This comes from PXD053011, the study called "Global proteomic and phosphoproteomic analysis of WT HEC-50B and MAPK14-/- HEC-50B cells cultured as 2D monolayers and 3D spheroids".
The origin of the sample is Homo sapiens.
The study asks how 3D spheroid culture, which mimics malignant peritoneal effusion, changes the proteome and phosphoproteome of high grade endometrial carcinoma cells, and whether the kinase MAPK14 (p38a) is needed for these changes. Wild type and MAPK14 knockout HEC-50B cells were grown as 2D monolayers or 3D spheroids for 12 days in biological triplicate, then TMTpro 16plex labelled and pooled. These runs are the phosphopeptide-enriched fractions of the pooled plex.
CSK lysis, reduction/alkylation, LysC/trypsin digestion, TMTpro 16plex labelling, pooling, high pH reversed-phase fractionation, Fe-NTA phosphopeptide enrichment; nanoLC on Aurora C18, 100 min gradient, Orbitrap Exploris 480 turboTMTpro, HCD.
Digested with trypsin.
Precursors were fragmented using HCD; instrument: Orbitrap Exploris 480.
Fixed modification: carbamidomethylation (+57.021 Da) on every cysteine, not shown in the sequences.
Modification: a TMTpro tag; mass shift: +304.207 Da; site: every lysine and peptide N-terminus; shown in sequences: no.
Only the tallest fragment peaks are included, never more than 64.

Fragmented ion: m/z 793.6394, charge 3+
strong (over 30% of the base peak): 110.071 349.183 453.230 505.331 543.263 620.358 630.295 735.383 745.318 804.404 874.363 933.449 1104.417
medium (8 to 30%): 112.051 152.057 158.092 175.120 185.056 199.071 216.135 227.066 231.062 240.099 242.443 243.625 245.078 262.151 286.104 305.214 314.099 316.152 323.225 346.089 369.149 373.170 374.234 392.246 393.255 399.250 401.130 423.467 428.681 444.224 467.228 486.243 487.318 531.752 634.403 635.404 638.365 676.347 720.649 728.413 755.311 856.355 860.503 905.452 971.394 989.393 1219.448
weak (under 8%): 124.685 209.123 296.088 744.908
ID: SLDDS[+79.9663]EEDDDEDSGHSSR, probability 0.99
PTMs: phosphorylation on S5; Theoretical neutral mass: 2377.8992 Da; Explained intensity: 66%; Species: Homo sapiens; Observed mass: 2377.896 Da
Fragment ions:
- immonium H, 110.071
- y1-NH3, 158.092
- y1, 175.120
- internal ED-H2O, 227.066
- internal DD, 231.062
- y4^2, 243.625
- internal ED, 245.078
- y2, 262.151
- intact tag, 305.214
- internal DDD, 346.089
- y3, 349.183
- internal SGHS, 369.149
- y7^2, 373.170
- b1, 392.246
- y8-H2O^2, 428.681
- y4, 486.243
- b2-H2O, 487.318
- b2, 505.331
- y5, 543.263
- b3, 620.358
- y6, 630.295
- b4, 735.383
- y7, 745.318
- b5-H3PO4, 804.404
- y8-H2O, 856.355
- y8, 874.363
- b6-H3PO4, 933.449
- y9-H2O, 971.394
- y9, 989.393
- y10, 1104.417
- y11, 1219.448